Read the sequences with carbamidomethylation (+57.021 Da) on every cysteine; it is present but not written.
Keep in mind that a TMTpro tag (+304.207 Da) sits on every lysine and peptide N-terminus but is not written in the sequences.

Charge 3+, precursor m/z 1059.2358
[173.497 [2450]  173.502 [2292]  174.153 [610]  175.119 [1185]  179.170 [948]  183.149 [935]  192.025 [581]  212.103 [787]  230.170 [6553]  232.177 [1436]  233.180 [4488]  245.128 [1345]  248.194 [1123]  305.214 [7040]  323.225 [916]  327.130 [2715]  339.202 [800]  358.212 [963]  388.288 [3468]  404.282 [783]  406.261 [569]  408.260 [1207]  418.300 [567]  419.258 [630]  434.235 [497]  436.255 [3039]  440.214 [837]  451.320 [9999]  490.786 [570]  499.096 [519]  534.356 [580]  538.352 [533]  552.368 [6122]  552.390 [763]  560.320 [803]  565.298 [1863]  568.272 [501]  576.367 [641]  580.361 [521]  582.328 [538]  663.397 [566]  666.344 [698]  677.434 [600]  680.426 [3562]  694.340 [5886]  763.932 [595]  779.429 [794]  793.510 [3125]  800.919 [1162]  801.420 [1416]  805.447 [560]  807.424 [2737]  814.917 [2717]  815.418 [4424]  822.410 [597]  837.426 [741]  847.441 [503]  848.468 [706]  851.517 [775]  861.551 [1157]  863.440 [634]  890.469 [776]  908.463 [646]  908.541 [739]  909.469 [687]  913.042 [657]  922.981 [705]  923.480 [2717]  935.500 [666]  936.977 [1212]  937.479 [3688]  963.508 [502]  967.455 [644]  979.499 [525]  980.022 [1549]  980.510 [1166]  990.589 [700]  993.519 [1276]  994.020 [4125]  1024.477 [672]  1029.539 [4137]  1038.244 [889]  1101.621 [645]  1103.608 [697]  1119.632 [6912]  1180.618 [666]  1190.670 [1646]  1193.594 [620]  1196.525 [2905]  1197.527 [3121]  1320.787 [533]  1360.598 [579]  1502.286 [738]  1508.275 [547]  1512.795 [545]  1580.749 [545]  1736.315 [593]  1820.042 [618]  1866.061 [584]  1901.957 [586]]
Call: MEEICGGDKPFLAPNDLQTK
Match confidence: 99%
Modified residues: only the fixed ones; Chemical formula: C121[13C]21H230N28[15N]6O42S2; Theoretical neutral mass: 3174.6875 Da; Precursor mass error: -0.6 ppm; Backbone bonds with an ion: 17 of 19; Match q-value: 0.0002; Taxon: Rattus norvegicus; Neutral mass: 3174.686 Da
Fragment matches:
451.32	y1
552.37	y2
680.43	y3
793.51	y4
908.54	y5
1119.63	y7
560.32	y7^2
1190.67	y8
990.59	y12^2
436.26	b1
565.30	b2
694.34	b3
807.42	b4
967.46	b5
1024.48	b6
1196.53	b8
814.92	b9^2
863.44	b10^2
936.98	b11^2
993.52	b12^2
534.36	y2-H2O
663.40	y3-NH3
1101.62	y7-H2O
408.26	a1
666.34	a3
779.43	a4
327.13	PND internal
358.21	PFL internal
440.21	PNDL internal
568.27	PNDLQ internal
677.43	KPF internal
305.21	cleaved tag
815.42	b9^2 iso1
1197.53	b8 iso1

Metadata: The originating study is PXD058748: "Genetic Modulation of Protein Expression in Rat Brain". Biological source: Rattus norvegicus. The sample: material: whole brain. The protein sample was treated with trypsin for digestion. Precursors were fragmented using HCD; instrument: Orbitrap Fusion.